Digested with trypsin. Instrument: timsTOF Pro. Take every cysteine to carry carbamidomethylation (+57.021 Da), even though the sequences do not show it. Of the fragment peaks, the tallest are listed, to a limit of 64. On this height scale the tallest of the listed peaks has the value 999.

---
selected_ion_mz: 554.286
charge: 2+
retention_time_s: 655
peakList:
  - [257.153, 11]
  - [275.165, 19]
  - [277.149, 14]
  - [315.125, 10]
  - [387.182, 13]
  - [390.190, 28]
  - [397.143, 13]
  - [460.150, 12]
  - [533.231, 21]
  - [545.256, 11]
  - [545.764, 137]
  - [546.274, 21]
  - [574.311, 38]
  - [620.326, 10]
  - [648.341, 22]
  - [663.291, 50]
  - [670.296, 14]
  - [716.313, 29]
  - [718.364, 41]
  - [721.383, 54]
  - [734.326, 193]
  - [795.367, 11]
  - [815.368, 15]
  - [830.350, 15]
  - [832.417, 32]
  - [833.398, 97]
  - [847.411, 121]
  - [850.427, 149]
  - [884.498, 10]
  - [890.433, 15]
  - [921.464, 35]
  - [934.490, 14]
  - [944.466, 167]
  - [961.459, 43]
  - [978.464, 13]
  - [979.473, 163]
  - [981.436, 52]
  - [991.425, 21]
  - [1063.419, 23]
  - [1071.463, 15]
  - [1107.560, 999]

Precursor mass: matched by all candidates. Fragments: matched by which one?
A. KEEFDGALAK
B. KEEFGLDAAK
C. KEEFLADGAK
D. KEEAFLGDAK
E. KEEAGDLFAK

Answer C: KEEFLADGAK. How many b and y ions match? 7 for A, 7 for B, 9 for C, 7 for D and 6 for E.

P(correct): 99%
Fragment annotation:
ion	m/z
prec	1107.560
y9	979.473
y8	850.427
prec-NH3 2+	545.764
b7	833.398
y7	721.383
b9	961.459
b6	718.364
y6	574.311
y8-H2O	832.417
y4	390.190
y3	275.165
b8	890.433
b3	387.182
internal-ADGA	315.125
Likely also present: YPIASGEDQK, charge 2, m/z 554.26; its peaks: y6 663.291, y7 734.326, y8 847.411, y9 944.466